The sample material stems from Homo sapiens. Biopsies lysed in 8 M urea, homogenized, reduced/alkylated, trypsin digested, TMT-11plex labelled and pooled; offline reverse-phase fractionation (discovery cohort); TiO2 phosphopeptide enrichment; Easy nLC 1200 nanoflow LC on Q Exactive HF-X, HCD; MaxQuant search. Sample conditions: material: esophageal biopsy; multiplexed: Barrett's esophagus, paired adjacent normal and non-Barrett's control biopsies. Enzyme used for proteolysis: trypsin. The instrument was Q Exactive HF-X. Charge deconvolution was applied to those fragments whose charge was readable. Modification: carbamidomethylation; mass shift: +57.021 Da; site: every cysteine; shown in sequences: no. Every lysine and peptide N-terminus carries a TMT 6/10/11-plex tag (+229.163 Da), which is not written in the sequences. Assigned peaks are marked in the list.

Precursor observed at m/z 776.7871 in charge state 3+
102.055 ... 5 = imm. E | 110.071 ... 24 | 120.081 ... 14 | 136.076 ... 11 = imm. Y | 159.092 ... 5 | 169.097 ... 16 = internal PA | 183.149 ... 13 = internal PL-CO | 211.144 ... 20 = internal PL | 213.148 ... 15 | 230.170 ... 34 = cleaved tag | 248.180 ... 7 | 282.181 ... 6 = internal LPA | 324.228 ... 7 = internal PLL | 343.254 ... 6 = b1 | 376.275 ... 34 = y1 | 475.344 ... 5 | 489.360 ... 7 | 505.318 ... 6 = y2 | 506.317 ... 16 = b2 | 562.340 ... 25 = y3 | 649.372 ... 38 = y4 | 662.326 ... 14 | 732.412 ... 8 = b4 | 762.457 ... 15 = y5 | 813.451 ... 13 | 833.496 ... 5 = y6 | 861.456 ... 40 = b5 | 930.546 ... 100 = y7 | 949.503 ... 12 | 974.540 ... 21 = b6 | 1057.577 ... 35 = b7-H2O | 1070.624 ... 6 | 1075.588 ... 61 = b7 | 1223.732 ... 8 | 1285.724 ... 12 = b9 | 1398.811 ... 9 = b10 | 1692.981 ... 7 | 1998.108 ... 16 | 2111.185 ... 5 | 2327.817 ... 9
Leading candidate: IYPEEITPLLPAISGEK (0.99)
Molecular formula: C103[13C]8H180N20[15N]2O31
Precursor mass error: +0.0 ppm
Intensity explained: 76%
Bonds covered: 14 of 16
Source protein: Ral GTPase-activating protein subunit alpha-2 (RALGAPA2, Q2PPJ7)
Residues: 186-202
Organism: Homo sapiens
Neutral mass: 2327.339 Da
Order taken from the database: P3-E4, P8-L9